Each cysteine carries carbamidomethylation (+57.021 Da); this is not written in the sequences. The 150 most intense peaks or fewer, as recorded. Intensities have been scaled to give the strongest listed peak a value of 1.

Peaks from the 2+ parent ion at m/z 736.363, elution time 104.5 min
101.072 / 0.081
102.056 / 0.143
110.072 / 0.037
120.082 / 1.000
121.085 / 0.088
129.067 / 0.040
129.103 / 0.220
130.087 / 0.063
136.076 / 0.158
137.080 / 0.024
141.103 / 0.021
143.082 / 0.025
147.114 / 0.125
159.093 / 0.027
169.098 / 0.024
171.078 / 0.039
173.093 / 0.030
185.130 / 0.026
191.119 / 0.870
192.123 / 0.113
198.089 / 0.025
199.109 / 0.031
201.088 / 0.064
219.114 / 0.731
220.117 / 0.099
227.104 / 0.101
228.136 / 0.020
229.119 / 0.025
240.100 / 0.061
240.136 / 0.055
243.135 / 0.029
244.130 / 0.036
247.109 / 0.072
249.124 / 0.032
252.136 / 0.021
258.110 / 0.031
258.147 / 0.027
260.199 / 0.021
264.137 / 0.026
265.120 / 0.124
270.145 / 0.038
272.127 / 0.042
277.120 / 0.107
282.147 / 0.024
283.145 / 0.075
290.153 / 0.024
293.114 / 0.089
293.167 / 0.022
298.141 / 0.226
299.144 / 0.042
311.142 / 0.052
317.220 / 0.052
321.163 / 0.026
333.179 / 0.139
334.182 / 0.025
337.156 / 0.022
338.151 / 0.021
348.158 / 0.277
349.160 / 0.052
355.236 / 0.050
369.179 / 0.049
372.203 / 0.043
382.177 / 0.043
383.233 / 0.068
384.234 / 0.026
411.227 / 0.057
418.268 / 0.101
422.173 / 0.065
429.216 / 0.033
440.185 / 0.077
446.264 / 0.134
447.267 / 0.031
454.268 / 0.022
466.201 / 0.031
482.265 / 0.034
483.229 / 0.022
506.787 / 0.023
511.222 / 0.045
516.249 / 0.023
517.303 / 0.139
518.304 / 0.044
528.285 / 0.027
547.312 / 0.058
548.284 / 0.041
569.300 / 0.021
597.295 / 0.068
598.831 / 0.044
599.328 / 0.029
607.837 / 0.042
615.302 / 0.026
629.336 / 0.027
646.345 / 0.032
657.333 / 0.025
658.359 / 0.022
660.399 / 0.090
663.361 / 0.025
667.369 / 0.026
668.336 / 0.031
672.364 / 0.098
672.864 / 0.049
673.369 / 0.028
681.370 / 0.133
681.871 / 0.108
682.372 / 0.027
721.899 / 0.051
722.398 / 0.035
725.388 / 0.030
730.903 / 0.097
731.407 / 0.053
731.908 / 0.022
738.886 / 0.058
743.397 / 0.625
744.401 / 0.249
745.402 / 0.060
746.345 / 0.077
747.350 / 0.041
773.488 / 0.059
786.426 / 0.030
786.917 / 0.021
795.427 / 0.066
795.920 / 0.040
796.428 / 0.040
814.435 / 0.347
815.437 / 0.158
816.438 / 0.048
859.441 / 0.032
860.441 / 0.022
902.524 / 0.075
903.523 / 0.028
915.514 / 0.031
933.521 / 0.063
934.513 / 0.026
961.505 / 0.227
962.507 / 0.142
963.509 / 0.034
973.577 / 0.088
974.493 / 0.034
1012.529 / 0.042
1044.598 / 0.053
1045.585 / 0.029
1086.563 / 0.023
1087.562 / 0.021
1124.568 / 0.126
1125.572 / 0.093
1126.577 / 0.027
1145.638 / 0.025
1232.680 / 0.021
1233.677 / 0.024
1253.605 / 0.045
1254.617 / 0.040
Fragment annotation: 102.056 Imm-E, 120.082 Imm-F, 121.085 Imm-F iso1, 129.103 y1-H2O, 130.087 y1-NH3, 136.076 Imm-Y, 137.080 Imm-Y iso1, 141.103 int(AP-CO), 147.114 y1, 169.098 int(AP), 173.093 int(EA-CO), 185.130 int(AL), 191.119 a2, 192.123 a2 iso1, 199.109 int(PE-CO), 201.088 int(EA), 219.114 b2, 220.117 b2 iso1, 227.104 int(PE), 249.124 int(FE-CO), 258.147 y2-H2O, 265.120 int(EY-CO), 277.120 int(FE), 283.145 int(YF-CO), 293.114 int(EY), 298.141 int(APE), 299.144 int(APE) iso1, 311.142 int(YF), 333.179 y3, 334.182 y3 iso1, 348.158 b3, 349.160 b3 iso1, 369.179 int(APEA), 372.203 y7++, 382.177 int(YFA), 411.227 int(PEAL), 422.173 int(FEY-H2O), 440.185 int(FEY), 446.264 y4, 447.267 y4 iso1, 483.229 a4, 511.222 b4, 517.303 y5, 518.304 y5 iso1, 597.295 int(PEALGE), 646.345 y6, 725.388 y7-H2O, 743.397 y7, 744.401 y7 iso1, 745.402 y7 iso2, 814.435 y8, 815.437 y8 iso1, 816.438 y8 iso2, 961.505 y9, 962.507 y9 iso1, 963.509 y9 iso2, 1124.568 y10, 1125.572 y10 iso1, 1126.577 y10 iso2, 1253.605 y11, 1254.617 y11 iso1
Top candidate: AFEYFAPEALGEK
Conf.: confident, 99%
Formula: C70H98N14O21 | Calculated mass: 1470.7031 Da | Explained intensity: 69% | Cleavages seen: 10 of 12 | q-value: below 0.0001 | Precursor neutral mass: 1470.711 Da | Order not fixed by the main ion series: A1-F2, G11-E12

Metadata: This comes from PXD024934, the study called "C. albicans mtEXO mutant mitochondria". The biological material was derived from Candida albicans. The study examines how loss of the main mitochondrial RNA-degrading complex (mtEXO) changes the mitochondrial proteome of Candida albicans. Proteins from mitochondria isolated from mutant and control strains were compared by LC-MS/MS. Conditions of this sample: material: isolated mitochondria; extract: FASP trypsin digest. Proteins were digested with trypsin. The fragmentation method was HCD, and the measurements were made on LTQ Orbitrap Elite.